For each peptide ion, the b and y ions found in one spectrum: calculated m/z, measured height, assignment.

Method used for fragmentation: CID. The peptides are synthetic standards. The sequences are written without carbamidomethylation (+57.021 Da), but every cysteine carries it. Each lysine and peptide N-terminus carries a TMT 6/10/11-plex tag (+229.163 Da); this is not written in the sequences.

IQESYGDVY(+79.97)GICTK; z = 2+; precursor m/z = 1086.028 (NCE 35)
343.25,12.0 <b1>; 376.28,14.0 <y1>; 471.31,11.0 <b2>; 477.32,10.0 <y2>; 600.36,26.0 <b3>; 637.35,25.0 <y3>;
687.39,16.0 <b4>; 750.44,5.0 <y4>; 786.35,1.0 <y11^2>; 807.46,14.0 <y5>; 850.45,20.0 <b5>; 907.47,13.0 <b6>;
1022.50,100.0 <b7>; 1050.49,25.0 <y6>; 1121.57,16.0 <b8>; 1149.56,50.0 <y7>; 1264.58,12.0 <y8>; 1321.61,25.0 <y9>;
1364.60,8.0 <b9>; 1421.62,4.0 <b10>; 1484.67,7.0 <y10>; 1534.70,16.0 <b11>; 1571.70,16.0 <y11>; 1694.73,4.0 <b12>;
1700.74,1.0 <y12>; 1795.78,4.0 <b13>

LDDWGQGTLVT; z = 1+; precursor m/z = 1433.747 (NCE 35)
458.28,13.0 <b2>; 573.31,56.0 <b3>; 759.39,20.0 <b4>; 816.41,15.0 <b5>; 861.45,3.0 <y8>; 944.47,37.0 <b6>;
1001.49,18.0 <b7>; 1102.54,43.0 <b8>; 1215.62,81.0 <b9>; 1314.69,100.0 <b10>

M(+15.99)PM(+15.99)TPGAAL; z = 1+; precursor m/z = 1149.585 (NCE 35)
377.21,12.0 <b1>; 428.25,13.0 <y5>; 529.30,5.0 <y6>; 621.29,7.0 <b3>; 722.34,51.0 <b4>; 773.39,100.0 <y8>;
819.39,6.0 <b5>; 876.42,3.0 <b6>; 947.45,32.0 <b7>; 1018.49,59.0 <b8>